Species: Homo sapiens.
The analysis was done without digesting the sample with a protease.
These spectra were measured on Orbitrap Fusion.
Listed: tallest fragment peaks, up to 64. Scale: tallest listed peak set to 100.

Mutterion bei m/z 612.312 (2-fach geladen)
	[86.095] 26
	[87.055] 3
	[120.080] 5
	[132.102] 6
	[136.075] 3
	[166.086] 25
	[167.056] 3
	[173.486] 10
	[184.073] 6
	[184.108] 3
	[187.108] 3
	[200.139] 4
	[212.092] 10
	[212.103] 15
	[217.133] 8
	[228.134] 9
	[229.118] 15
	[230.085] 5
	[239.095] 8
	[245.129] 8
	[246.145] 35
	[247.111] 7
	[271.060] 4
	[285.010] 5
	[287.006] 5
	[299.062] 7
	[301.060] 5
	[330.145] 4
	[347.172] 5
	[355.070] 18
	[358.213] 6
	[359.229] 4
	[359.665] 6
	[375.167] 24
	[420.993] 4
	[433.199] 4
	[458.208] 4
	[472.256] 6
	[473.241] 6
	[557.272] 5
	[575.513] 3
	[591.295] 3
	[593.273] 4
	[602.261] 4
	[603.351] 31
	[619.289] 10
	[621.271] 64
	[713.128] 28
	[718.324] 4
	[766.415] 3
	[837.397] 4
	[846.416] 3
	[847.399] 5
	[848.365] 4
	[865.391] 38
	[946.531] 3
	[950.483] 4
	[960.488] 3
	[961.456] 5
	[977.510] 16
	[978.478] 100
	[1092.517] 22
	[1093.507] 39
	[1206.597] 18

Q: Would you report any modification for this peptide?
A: Yes (oxidation on M2).

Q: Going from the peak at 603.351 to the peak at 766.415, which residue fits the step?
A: The match is tyrosine (Y): gap 163.064, residue mass 163.063.

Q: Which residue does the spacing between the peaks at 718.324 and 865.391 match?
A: Peak-to-peak difference 147.067; matches phenylalanine (F), residue mass 147.068.

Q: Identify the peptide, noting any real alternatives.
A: VM[Oxidation]PNYPFINI - almost certain, 99%

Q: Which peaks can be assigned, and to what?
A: 86.095 is Imm-L/I | 87.055 is Imm-N | 120.080 is Imm-F | 132.102 is y1 | 136.075 is Imm-Y | 184.108 is internal PN-CO | 212.103 is internal PN | 217.133 is internal PF-CO | 228.134 is y2-H2O | 229.118 is y2-NH3 | 245.129 is internal PF | 246.145 is y2 | 247.111 is b2 | 358.213 is internal PFI | 359.229 is y3 | 375.167 is internal PNY | 458.208 is b4 | 472.256 is internal PFIN | 557.272 is b5-CH4SO | 593.273 is a5 | 603.351 is y5 | 619.289 is internal PNYPF | 621.271 is b5 | 718.324 is b6 | 766.415 is y6 | 837.397 is a7 | 848.365 is b7-NH3 | 865.391 is b7 | 950.483 is a8 | 960.488 is y8-NH3 | 961.456 is b8-NH3 | 977.510 is y8 | 978.478 is b8 | 1092.517 is b9

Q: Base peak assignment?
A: Identity of m/z 978.478: b8 - the first 8 residues (VMPNYPFI), charge 1+.

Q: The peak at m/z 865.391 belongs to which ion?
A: mz=865.391; ion=b7; description=the first 7 residues (VMPNYPF), charge 1+

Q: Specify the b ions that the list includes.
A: b2, b4, b5, b6, b7, b8 and b9.

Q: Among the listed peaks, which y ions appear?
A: y1, y2, y3, y5, y6 and y8.